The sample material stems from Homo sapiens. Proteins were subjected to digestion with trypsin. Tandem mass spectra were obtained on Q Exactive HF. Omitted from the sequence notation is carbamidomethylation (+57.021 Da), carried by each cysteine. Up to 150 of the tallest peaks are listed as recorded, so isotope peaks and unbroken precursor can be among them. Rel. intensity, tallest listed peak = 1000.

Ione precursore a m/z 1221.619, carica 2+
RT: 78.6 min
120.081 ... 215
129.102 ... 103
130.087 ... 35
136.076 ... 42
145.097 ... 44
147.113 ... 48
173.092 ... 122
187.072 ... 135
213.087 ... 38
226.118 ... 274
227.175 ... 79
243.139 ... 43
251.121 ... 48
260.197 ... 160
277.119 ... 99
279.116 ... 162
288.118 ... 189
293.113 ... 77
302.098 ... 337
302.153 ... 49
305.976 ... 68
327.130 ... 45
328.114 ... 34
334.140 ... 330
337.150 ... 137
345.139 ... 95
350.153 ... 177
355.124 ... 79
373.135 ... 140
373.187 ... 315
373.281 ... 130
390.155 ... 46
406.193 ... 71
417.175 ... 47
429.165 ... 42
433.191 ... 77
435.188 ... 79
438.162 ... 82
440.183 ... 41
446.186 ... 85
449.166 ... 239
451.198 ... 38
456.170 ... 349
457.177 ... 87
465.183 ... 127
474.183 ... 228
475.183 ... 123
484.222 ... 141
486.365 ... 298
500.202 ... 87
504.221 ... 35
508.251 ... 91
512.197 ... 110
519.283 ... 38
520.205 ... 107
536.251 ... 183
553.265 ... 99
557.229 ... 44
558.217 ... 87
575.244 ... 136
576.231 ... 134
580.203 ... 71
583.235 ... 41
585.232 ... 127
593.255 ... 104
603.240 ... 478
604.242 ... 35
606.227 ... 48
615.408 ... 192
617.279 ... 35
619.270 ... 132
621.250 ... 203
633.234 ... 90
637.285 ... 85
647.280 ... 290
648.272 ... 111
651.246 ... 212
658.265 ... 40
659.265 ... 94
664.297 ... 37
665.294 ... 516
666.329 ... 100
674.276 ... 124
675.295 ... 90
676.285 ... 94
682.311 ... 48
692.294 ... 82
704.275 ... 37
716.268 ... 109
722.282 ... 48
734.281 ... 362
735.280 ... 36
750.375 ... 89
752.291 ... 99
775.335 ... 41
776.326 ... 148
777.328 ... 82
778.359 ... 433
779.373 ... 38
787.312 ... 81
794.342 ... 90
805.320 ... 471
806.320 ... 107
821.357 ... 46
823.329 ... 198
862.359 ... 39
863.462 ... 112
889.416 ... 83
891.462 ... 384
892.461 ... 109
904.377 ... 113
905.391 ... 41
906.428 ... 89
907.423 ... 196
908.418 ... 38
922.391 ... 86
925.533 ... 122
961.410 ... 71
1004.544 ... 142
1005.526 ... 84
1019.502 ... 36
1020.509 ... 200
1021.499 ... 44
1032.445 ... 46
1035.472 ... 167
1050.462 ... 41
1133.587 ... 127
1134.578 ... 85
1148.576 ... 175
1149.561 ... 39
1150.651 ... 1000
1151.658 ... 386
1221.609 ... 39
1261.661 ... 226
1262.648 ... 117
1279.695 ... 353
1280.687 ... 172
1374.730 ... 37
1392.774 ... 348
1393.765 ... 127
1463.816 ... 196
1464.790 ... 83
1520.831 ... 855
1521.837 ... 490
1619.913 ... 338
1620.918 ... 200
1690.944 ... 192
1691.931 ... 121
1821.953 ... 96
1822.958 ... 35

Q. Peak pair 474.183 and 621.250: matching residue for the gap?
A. Gap: 147.067 | Match: phenylalanine (F) | Residue mass: 147.068

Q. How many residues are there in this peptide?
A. 22 residues in total.

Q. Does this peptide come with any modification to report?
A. No modification to report.

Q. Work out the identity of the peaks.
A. 120.081 imm(F), 129.102 y1-H2O, 130.087 y1-NH3, 136.076 imm(Y), 145.097 a2, 147.113 y1, 173.092 b2, 187.072 internal AD, 226.118 internal PQ, 227.175 internal LL, 251.121 internal FM-CO, 260.197 y2, 277.119 internal EF, 279.116 internal FM, 288.118 b3, 293.113 internal YE, 302.098 internal DGE, 302.153 internal MAV, 327.130 b4-H2O, 334.140 internal GEF, 345.139 b4, 350.153 internal FMA, 373.135 internal ADGE, 373.187 internal PQF, 373.281 y3, 440.183 internal FYE, 446.186 a5, 449.166 internal DGEF, 456.170 b5-H2O, 457.177 b5-H2O isotope, 465.183 internal GEFM, 474.183 b5, 475.183 b5 isotope, 486.365 y4, 519.283 internal YELL, 536.251 internal PQFY, 553.265 internal FYEL, 593.255 a6, 603.240 b6-H2O, 604.242 b6-H2O isotope, 615.408 y5, 621.250 b6, 665.294 internal PQFYE, 734.281 b7-H2O, 735.280 b7-H2O isotope, 752.291 b7, 805.320 b8-H2O, 806.320 b8-H2O isotope, 823.329 b8, 922.391 b9, 925.533 y7, 961.410 b10-H2O, 1032.445 b11-H2O, 1050.462 b11, 1150.651 y9, 1151.658 y9 isotope, 1221.609 precursor^2, 1279.695 y10, 1392.774 y11, 1463.816 y12, 1520.831 y13, 1521.837 y13 isotope, 1619.913 y14, 1620.918 y14 isotope, 1690.944 y15

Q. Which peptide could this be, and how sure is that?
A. TADGEFMAVGAIEPQFYELLIK
Conf.: 0.99

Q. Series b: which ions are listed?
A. b2, b3, b4, b5, b6, b7, b8, b9 and b11.

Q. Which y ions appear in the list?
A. y1, y2, y3, y4, y5, y7, y9, y10, y11, y12, y13, y14 and y15.